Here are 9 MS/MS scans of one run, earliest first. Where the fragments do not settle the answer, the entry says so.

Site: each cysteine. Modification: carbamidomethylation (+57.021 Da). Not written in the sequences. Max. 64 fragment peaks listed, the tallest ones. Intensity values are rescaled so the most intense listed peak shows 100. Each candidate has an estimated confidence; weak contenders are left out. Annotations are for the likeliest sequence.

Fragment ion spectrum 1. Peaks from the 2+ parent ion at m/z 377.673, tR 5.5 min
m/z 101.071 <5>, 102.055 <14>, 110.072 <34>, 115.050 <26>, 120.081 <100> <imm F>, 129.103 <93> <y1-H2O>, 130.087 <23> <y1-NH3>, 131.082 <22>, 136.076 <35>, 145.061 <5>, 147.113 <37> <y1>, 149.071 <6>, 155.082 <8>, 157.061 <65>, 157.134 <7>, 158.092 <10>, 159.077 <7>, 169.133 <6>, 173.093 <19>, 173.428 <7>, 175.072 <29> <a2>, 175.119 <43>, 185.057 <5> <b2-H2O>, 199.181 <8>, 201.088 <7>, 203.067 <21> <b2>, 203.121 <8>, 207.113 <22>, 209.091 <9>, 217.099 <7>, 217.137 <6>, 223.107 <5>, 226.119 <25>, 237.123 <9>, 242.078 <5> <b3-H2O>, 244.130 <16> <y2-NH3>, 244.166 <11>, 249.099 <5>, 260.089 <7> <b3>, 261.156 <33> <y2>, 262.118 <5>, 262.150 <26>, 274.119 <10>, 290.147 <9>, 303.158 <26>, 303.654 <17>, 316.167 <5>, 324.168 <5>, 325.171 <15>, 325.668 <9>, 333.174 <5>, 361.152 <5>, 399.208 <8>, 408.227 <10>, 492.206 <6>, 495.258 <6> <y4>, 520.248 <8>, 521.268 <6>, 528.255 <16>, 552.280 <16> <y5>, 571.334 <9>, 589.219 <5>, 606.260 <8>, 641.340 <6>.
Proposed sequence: SDGFSNK
Posterior probability: 90%
Chemical formula: C31H47N9O13 | Peptide ends: one end was not made by the enzyme | Residues the ladder does not order: S1-D2, F4-S5

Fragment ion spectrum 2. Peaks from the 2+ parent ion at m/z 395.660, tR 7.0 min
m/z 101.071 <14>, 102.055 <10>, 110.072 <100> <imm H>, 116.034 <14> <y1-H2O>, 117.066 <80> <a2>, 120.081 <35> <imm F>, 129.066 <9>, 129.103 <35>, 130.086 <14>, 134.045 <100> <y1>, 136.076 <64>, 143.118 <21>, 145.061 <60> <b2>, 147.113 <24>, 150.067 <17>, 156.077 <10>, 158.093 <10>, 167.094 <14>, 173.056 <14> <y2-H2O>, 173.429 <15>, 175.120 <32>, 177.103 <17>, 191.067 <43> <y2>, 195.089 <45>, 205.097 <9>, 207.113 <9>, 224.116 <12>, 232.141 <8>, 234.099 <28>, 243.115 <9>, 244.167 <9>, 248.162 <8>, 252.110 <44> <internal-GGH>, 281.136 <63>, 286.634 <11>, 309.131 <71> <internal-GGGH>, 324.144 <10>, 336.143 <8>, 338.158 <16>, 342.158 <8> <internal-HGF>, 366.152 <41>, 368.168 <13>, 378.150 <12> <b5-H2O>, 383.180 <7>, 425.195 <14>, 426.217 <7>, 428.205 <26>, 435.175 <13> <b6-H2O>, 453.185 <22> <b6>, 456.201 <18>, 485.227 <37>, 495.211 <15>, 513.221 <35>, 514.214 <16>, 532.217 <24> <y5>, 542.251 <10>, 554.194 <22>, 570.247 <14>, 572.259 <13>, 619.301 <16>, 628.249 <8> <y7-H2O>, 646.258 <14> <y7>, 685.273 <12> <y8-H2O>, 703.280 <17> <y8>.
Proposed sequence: SGGGHGFGD
Posterior probability: 99%
Chemical formula: C32H43N11O13 | Peptide ends: one end was not made by the enzyme | Residues the ladder does not order: H5-G6

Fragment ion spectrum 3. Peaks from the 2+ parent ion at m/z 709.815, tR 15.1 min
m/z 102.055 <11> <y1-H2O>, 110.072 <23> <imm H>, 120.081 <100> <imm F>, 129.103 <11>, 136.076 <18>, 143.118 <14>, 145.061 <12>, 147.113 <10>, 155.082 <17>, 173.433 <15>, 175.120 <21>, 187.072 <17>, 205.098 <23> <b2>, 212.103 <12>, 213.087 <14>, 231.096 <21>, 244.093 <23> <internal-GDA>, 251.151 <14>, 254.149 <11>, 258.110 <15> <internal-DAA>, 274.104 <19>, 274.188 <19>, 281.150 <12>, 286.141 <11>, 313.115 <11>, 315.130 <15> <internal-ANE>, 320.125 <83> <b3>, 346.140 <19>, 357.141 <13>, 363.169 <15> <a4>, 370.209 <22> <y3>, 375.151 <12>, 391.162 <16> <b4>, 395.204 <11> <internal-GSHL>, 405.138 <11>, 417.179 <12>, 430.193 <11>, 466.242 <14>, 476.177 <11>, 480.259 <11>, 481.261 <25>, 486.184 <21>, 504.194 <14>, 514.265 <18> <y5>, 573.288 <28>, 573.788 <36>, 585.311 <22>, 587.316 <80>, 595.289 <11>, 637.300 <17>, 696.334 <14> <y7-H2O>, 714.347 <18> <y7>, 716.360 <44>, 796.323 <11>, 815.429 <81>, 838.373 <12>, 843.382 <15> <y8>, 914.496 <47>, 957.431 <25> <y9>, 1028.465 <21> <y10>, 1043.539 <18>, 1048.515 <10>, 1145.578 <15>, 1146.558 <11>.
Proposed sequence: FGDAANEEAGSHLT
Posterior probability: 99%
Chemical formula: C59H87N17O24 | Peptide ends: one end was not made by the enzyme | Residues the ladder does not order: F1-G2, E8-A9, G10-S11, H12-T14

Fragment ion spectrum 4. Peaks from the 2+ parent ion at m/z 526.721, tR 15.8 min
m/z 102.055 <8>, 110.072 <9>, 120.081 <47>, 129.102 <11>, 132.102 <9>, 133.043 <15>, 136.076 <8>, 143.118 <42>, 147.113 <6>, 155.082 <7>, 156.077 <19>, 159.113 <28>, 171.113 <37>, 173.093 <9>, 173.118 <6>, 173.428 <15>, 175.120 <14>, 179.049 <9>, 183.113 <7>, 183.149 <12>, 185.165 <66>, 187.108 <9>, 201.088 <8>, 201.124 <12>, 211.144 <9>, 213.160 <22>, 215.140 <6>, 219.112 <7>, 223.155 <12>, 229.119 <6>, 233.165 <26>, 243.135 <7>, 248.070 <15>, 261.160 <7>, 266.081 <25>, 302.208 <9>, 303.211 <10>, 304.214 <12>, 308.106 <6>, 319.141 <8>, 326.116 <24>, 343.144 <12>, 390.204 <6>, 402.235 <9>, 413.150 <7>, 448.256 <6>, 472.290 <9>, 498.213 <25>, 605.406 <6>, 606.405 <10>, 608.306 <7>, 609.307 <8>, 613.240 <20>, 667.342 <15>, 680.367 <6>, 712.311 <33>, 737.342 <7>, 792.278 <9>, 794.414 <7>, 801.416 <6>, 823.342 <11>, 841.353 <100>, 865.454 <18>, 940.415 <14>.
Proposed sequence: no confident match

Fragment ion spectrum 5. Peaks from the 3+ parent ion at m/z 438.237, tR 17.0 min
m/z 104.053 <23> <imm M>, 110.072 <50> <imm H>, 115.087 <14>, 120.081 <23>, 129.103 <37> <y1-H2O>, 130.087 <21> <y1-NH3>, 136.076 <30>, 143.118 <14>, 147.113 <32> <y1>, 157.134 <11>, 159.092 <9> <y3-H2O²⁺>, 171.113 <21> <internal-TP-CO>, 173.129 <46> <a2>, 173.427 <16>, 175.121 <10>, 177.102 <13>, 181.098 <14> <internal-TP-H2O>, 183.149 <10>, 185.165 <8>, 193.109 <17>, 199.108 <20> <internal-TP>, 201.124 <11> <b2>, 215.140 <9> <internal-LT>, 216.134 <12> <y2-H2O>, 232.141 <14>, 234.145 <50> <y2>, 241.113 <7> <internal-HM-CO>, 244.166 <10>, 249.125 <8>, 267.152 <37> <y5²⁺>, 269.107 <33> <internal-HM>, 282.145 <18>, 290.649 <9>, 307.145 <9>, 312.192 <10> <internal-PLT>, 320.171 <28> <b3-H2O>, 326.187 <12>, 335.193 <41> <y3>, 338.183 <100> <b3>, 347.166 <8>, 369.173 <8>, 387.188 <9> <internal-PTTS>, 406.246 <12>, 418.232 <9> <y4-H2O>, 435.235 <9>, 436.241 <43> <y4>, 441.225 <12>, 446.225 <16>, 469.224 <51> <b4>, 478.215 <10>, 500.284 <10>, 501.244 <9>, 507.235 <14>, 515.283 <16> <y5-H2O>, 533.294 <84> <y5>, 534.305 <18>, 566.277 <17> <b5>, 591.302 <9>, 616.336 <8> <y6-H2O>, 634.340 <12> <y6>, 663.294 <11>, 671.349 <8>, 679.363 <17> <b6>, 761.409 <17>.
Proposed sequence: SLHMPLTPTTSK
Posterior probability: 99%
Chemical formula: C57H97N15O18S | Peptide ends: one end was not made by the enzyme | Residues the ladder does not order: S1-L2

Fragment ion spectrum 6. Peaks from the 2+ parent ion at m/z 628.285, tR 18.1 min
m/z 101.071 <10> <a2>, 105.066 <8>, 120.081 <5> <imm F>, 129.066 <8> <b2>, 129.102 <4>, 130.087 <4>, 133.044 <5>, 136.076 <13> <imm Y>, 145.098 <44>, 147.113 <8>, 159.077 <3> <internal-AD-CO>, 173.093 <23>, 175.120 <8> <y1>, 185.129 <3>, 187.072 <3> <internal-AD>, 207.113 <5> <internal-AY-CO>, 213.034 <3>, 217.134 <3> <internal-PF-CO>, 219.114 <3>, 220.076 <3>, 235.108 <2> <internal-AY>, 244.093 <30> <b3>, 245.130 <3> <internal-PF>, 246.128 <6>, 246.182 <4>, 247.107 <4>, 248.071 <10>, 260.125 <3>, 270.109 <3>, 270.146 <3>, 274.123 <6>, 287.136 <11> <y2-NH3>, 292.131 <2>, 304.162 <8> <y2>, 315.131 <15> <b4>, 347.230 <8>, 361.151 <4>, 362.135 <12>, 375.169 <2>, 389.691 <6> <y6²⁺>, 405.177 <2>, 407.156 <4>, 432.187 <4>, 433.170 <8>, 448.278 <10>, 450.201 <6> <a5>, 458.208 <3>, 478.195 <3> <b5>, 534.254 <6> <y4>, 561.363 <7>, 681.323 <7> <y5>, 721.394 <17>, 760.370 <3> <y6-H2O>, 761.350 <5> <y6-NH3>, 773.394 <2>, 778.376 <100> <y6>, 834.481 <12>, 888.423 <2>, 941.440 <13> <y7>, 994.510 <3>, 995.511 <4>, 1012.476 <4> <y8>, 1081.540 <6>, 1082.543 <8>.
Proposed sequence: GADAYPFTEER
Posterior probability: 99%
Chemical formula: C55H78N14O20 | Peptide ends: one end was not made by the enzyme | Residues the ladder does not order: G1-A2, T8-E9

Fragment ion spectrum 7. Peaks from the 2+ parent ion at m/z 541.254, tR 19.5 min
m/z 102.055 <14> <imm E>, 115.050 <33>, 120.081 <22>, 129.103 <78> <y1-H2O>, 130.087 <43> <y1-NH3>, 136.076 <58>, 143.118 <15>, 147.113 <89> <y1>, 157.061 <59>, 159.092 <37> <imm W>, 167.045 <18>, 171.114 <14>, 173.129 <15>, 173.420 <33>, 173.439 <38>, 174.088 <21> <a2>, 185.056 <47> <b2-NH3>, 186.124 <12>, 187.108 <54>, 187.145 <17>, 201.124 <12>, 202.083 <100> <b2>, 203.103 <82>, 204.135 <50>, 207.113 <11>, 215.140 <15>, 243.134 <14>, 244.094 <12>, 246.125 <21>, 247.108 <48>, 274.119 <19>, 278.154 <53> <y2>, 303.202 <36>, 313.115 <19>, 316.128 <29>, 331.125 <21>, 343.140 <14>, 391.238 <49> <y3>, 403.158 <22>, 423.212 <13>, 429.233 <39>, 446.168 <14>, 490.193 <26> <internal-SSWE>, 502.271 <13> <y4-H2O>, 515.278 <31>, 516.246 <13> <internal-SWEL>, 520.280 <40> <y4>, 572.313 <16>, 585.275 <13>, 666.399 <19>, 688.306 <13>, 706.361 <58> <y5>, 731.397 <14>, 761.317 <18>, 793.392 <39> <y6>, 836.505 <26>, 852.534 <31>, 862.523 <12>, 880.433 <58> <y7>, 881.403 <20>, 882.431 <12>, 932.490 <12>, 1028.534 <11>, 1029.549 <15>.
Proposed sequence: SNSSWELMK
Posterior probability: 99%
Chemical formula: C46H72N12O16S | Peptide ends: one end was not made by the enzyme | Residues the ladder does not order: S1-N2

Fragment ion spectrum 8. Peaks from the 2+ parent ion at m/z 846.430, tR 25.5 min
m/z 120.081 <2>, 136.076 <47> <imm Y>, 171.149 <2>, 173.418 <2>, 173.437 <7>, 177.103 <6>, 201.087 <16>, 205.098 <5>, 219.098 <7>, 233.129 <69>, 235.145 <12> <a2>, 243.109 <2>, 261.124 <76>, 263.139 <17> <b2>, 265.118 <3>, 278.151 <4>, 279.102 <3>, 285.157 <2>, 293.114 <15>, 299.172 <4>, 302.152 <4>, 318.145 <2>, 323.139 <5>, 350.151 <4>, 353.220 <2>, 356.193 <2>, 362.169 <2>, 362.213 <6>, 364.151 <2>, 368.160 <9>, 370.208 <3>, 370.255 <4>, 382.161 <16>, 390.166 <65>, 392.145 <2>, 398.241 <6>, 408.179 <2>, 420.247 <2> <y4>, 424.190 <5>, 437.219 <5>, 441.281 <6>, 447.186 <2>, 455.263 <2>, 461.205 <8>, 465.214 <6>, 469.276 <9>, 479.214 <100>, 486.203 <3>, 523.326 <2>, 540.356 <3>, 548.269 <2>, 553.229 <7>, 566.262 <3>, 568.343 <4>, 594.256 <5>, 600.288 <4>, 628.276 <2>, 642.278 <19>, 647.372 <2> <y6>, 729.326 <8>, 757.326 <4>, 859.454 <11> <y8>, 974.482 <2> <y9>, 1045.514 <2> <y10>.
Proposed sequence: VYVVDAADPDNLSVSK
Posterior probability: 75%

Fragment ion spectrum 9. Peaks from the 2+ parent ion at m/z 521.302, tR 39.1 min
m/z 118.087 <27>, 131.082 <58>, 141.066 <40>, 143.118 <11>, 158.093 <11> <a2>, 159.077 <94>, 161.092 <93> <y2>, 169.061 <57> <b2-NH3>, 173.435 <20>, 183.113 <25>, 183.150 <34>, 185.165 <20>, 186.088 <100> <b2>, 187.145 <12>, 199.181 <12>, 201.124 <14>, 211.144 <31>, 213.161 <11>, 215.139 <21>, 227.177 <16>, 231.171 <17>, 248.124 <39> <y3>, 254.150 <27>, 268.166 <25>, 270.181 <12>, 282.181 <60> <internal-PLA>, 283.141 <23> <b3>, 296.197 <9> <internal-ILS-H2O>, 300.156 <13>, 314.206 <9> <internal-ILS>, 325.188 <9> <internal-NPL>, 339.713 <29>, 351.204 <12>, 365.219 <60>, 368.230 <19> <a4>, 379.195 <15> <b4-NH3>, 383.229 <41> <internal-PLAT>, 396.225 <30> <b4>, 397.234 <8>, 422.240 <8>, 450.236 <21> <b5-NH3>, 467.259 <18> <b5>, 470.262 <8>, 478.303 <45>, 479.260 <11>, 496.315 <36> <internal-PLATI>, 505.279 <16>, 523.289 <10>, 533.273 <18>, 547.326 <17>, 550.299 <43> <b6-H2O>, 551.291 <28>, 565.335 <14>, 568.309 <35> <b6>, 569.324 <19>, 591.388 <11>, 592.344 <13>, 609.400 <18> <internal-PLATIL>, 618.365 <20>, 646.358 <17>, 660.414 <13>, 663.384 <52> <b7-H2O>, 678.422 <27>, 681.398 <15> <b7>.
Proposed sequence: ANPLATILSAA
Posterior probability: 99%
Chemical formula: C46H80N12O15 | Peptide ends: one end was not made by the enzyme | Residues the ladder does not order: A1-N2

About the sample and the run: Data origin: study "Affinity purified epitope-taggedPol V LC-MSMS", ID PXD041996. The sample was taken from Arabidopsis thaliana. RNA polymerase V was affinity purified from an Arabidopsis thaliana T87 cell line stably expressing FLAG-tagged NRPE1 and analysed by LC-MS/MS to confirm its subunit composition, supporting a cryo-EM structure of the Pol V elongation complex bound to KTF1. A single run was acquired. Digestion of the proteins employed trypsin. Precursors were fragmented using HCD; instrument: Q Exactive.